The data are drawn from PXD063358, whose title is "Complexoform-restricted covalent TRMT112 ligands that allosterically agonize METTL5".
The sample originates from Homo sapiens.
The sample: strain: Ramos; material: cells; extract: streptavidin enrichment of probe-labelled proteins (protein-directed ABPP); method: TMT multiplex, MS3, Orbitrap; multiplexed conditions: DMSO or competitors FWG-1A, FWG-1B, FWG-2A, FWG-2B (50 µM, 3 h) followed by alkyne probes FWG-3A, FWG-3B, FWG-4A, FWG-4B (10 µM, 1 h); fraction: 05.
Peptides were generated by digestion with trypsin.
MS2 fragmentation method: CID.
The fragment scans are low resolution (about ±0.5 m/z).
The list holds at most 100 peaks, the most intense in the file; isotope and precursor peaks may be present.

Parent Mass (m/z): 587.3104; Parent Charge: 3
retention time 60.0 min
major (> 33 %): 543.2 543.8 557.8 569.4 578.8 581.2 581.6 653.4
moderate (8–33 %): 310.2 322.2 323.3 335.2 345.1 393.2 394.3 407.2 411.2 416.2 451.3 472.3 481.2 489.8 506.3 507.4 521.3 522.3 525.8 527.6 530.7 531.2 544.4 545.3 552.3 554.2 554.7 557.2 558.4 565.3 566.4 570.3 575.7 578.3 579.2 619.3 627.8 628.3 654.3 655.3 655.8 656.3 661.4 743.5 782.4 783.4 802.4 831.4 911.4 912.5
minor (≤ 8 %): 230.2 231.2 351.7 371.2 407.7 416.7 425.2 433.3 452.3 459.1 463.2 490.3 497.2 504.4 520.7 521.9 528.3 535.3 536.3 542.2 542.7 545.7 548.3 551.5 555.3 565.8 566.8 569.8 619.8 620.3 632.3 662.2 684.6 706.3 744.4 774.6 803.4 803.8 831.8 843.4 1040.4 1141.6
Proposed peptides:
1. K[TMTpro]ADTEEEFLAFR - 70%
2. [TMTpro]-KADTEEEFLAFR - 25%
Protein: Proliferation marker protein Ki-67 (MKI67, P46013)
Residues: 1761-1772
Peak identities (best match):
y2	322.2
y3	393.2
y4	506.3
y5	653.4
y6	782.4
y7	911.4
y8 2+	520.7
y9	1141.6
b2	504.4
b3 2+	310.2
b5 2+	425.2
b6 2+	489.8
b7 2+	554.2
b8 2+	627.8
b5-H2O	831.4
parent-H2O 3+	581.6
y3 isotope	394.3
y7 isotope	912.5